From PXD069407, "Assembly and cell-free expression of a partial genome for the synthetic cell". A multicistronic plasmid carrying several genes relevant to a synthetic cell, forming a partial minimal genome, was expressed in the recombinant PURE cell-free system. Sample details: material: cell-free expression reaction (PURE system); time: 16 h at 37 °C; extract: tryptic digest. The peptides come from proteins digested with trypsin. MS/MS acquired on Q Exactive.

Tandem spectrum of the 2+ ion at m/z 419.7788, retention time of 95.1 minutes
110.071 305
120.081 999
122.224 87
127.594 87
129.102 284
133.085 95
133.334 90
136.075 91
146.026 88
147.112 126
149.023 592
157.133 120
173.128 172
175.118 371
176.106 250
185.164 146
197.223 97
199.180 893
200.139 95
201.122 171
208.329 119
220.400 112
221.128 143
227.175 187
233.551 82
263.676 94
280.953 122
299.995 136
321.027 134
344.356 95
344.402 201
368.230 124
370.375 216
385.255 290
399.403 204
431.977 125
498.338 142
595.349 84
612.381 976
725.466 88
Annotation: {"175.118": "y1", "199.180": "a2", "227.175": "b2", "368.230": "y3-NH3", "385.255": "y3", "498.338": "y4", "595.349": "y5-NH3", "612.381": "y5", "725.466": "y6"}
Suggested sequence: ILNLPIR (prob. 99%)
Mods: none; Elemental formula: C39H71N11O9; Theoretical neutral mass: 837.5436 Da; Share of listed intensity explained: 36%; Protein: Magnesium transport protein CorA (AU473_01810, A0AAN1AEZ1); Residues whose order the peaks leave open: P5-I6